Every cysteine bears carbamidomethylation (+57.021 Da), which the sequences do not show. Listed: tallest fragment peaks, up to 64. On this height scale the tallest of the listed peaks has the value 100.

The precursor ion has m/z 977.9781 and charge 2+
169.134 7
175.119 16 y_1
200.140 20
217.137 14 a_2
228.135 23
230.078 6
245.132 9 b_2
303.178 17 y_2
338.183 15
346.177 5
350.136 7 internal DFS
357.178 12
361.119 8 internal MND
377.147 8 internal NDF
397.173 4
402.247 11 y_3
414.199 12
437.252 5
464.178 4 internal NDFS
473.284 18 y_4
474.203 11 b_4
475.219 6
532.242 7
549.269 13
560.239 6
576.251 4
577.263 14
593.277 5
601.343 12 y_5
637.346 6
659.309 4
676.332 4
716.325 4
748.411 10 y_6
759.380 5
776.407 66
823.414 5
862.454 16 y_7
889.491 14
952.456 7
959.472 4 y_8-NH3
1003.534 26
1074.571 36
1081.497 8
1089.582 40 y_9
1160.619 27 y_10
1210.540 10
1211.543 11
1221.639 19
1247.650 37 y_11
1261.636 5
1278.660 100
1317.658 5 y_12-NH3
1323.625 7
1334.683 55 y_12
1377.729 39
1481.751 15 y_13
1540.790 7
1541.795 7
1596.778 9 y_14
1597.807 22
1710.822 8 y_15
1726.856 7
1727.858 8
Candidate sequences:
- LMNDFSSALNNFQAVQR | 0.99
Molecular formula: C84H131N25O27S
Calculated monoisotopic mass: 1953.9367 Da
Matched intensity: 38%
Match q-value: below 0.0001
Measured neutral mass: 1953.942 Da
Residues whose order the peaks leave open: L1-M2, L9-N10
Probable co-eluting peptide: NLEGYVGFANLPNQVYR, charge 2, m/z 977.50; its peaks: 228.14 b_2, 338.18 y_2, 357.18 b_3, 414.20 b_4, 437.25 y_3, 577.26 b_5, 676.33 b_6, 776.41 y_6, 889.49 y_7, 1003.53 y_8, 1074.57 y_9, 1221.64 y_10, 1278.66 y_11, 1377.73 y_12, 1540.79 y_13, 1597.81 y_14, 1726.86 y_15

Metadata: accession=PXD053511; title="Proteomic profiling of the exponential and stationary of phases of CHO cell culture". The sample was obtained from Cricetulus griseus. Cells treated briefly with cycloheximide, pelleted, RIPA lysis with sonication, semi-automated SP3 tryptic digestion; nano-LC C18 (50 cm PepMap) 140 min gradient, Orbitrap Eclipse positive-mode DDA with HCD, Orbitrap MS2. The sample: strain: CHO-K1GS (non-antibody producing); material: cell pellet; medium: CD FortiCHO with 4 mM L-glutamine; treatment: cycloheximide before harvest; dose: 100 µg/ml for 5 min; time: 96 h (exponential phase). Protease for the digest: trypsin. Setup: Orbitrap Eclipse, HCD.